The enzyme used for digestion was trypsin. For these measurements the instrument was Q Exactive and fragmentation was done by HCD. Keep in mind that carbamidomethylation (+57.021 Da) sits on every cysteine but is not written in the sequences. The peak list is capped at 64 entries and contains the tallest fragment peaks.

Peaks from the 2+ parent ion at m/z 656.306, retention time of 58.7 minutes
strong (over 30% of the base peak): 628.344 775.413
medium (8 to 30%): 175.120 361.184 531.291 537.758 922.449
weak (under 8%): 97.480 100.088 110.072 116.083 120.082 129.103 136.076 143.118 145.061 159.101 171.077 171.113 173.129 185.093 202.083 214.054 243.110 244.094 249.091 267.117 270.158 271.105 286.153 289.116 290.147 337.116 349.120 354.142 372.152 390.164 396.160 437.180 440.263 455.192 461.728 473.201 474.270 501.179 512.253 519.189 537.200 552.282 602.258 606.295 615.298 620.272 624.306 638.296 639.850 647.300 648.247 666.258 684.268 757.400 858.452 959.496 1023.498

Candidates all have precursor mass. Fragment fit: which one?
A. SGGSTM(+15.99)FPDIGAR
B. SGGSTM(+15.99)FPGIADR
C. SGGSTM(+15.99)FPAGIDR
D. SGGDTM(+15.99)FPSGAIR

B. In terms of matched b and y ions, the counts are 14 for A, 17 for B, 15 for C and 3 for D.

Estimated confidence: 0.99
What each peak is:
175.12  y1
290.15  y2
361.18  y3
474.27  y4
531.29  y5
628.34  y6
775.41  y7
922.45  y8
461.73  y8²⁺
1023.50  y9
512.25  y9²⁺
145.06  b2
202.08  b3
289.12  b4
390.16  b5
537.20  b6
684.27  b7
757.40  y7-H2O
858.45  y8-CH4SO
959.50  y9-CH4SO
271.11  b4-H2O
372.15  b5-H2O
473.20  b6-CH4SO
519.19  b6-H2O
620.27  b7-CH4SO
666.26  b7-H2O
624.31  p-CH4SO²⁺
647.30  p-H2O²⁺
143.12  int GI-CO
171.11  int GI
249.09  int TM(+15.99)
396.16  int TM(+15.99)F
120.08  immonium F